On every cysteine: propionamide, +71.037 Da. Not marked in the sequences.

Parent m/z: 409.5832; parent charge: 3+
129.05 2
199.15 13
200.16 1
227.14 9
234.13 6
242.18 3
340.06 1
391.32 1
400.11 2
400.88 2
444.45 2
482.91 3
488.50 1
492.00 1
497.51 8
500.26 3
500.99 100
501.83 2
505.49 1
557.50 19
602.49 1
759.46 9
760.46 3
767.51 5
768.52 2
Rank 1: IILKPLEADSK
Posterior probability: 0.99
Precursor error: -0.3 ppm
Precursor neutral mass: 1225.728 Da
Stretches of unproven order: P5-D9, S10-K11
Peak annotations: y2 (234.13), y7 (759.46), y8^2 (444.45), y9^2 (500.99), y10^2 (557.50), b2 (227.14), b9^2 (497.51), a2 (199.15), y7 M+1 (760.46)

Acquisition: Experimental condition: run type: fraction series; organism: Methanosaeta and Candidatus Velamenicoccus archaeovorus (enrichment culture); material: cells; medium: methanogenic medium with limonene as carbon source; fraction: gel slice 10. The enzyme used for digestion was trypsin. Spectra were recorded on LTQ Orbitrap Velos using CID fragmentation. The fragment scans are low resolution (about ±0.5 m/z).